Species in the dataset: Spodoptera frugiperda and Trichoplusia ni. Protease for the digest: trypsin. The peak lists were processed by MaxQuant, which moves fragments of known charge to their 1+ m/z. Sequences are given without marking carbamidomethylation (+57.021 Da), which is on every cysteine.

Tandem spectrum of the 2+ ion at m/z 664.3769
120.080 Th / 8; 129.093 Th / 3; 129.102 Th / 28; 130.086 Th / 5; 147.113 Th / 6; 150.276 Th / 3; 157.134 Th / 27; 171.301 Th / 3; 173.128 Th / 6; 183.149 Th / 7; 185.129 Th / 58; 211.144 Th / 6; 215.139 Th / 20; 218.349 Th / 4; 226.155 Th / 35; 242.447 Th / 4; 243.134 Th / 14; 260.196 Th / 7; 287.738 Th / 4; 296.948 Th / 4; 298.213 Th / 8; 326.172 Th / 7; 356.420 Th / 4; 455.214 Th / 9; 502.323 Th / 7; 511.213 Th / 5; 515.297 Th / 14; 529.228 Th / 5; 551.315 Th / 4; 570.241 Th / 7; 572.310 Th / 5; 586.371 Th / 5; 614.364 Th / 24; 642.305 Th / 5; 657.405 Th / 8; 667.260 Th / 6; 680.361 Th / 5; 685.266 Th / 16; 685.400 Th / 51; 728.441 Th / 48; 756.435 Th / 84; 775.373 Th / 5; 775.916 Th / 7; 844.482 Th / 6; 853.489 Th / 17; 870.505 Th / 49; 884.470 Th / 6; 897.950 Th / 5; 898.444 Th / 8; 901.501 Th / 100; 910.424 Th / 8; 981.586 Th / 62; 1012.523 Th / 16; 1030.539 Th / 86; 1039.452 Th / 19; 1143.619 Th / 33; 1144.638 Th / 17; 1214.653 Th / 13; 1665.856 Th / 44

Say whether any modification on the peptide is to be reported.
No.

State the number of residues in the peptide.
Length: 12 residues.

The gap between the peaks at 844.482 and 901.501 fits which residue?
Taking the difference yields 57.019, in agreement with glycine (G), residue mass 57.021.

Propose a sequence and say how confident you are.
LALEGDNIELLK
Probability correct: 99%

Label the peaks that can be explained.
y(8) 901.501
y(9) 1030.539
b(2) 185.129
y(10) 1143.619
y(1)-H2O 129.102
a(2) 157.134
y(9)-H2O 1012.523
y(11) 1214.653
b(3) 298.213
y(4) 502.323
y(2) 260.196
y(7) 844.482
y(8)-NH3 884.470
y(1) 147.113
y(1)-NH3 130.086
y(10) 2+ 572.310

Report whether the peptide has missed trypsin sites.
Zero.